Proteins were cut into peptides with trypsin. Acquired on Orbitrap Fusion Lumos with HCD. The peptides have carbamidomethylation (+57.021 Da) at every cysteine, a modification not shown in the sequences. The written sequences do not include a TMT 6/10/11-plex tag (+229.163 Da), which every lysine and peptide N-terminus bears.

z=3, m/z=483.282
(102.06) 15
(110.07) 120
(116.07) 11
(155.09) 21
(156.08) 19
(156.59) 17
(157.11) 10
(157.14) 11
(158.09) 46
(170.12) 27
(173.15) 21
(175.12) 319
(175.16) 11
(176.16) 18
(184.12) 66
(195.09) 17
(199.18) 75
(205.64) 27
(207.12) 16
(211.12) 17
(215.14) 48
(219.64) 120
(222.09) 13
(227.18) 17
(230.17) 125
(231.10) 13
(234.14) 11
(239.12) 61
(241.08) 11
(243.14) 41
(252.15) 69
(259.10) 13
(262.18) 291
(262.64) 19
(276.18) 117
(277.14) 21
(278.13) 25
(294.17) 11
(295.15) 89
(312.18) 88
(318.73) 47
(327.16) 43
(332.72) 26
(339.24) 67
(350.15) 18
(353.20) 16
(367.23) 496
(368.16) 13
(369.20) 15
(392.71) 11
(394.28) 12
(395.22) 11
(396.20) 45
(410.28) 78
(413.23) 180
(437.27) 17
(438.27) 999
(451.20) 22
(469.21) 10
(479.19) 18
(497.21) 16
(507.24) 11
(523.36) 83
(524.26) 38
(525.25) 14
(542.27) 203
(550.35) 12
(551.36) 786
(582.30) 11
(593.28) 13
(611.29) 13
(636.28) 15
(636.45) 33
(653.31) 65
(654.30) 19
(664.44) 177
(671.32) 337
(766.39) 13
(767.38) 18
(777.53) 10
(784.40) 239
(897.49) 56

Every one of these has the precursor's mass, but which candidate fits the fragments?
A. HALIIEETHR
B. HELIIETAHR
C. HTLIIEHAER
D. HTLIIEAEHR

A
Compare the matched b and y ions: 19 for A, 5 for B, 3 for C and 5 for D.

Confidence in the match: 99%
What each peak is:
175.12  y1
312.18  y2
156.59  y2++
413.23  y3
207.12  y3++
542.27  y4
671.32  y5
784.40  y6
392.71  y6++
897.49  y7
367.23  b1
184.12  b1++
438.27  b2
219.64  b2++
551.36  b3
276.18  b3++
664.44  b4
332.72  b4++
777.53  b5
157.11  y1-H2O
158.09  y1-NH3
294.17  y2-H2O
295.15  y2-NH3
395.22  y3-H2O
396.20  y3-NH3
524.26  y4-H2O
525.25  y4-NH3
262.64  y4-H2O++
653.31  y5-H2O
654.30  y5-NH3
327.16  y5-H2O++
766.39  y6-H2O
767.38  y6-NH3
339.24  a1
410.28  a2
523.36  a3
636.45  a4
199.18  internal LI-CO
211.12  internal TH-CO
215.14  internal IE-CO
227.18  internal LI
231.10  internal ET
239.12  internal TH
241.08  internal EE-H2O
243.14  internal IE
259.10  internal EE
350.15  internal ETH-H2O
368.16  internal ETH
497.21  internal EETH
102.06  imm(E)
110.07  imm(H)
230.17  tag ion